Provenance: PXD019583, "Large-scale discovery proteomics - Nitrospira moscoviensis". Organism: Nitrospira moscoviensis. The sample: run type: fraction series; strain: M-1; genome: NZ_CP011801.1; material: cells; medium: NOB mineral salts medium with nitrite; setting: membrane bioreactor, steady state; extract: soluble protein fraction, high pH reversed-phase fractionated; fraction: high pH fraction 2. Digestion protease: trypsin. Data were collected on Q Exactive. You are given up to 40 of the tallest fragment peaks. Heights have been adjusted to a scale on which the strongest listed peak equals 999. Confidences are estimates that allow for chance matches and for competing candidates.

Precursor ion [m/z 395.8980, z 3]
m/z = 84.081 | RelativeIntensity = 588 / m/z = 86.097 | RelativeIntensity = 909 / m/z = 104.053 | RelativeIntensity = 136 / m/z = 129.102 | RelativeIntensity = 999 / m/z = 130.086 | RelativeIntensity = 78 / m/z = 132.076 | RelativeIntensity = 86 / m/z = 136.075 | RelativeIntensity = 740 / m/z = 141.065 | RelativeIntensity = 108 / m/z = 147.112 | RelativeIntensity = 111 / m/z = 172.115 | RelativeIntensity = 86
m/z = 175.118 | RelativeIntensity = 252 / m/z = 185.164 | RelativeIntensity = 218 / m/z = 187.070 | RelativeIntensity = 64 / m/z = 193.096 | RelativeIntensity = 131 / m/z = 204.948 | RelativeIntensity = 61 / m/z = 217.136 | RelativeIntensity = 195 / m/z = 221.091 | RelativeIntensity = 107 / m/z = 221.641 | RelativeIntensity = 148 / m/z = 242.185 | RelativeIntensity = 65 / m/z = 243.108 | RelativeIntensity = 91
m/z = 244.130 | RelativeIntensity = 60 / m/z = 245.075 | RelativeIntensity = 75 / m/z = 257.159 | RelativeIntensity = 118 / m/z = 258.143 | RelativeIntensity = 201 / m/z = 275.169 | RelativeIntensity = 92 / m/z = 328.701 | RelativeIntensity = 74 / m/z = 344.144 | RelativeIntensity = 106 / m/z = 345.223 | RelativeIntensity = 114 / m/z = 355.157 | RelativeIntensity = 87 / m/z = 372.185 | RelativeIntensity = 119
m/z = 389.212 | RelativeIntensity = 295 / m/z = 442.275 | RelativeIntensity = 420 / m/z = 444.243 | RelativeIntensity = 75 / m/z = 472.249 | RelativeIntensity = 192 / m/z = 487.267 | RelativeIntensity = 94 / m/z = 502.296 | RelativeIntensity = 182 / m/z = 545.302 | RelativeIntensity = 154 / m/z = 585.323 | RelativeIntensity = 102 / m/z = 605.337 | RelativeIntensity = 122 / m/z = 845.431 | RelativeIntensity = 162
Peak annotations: imm(K-NH3) at 84.081, imm(L/I) at 86.097, y1-H2O at 129.102, y1-NH3 at 130.086, y1 at 147.112, a2 at 185.164, y2-H2O at 257.159, y2-NH3 at 258.143, y2 at 275.169, int. DEV at 344.144, y3-NH3 at 372.185, y3 at 389.212, y8^2 at 487.267, y4 at 502.296, b5 at 585.323, y7 at 845.431
Rank 1: VLKDEVINQK (99%)
Modifications: none | Theoretical neutral mass: 1184.6765 Da | Error: -3.6 ppm | Intensity explained: 55% | Cleavages seen: 7 of 9 | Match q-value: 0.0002 | Observed mass: 1184.672 Da | Stretches of unproven order: V1-L2, D4-E5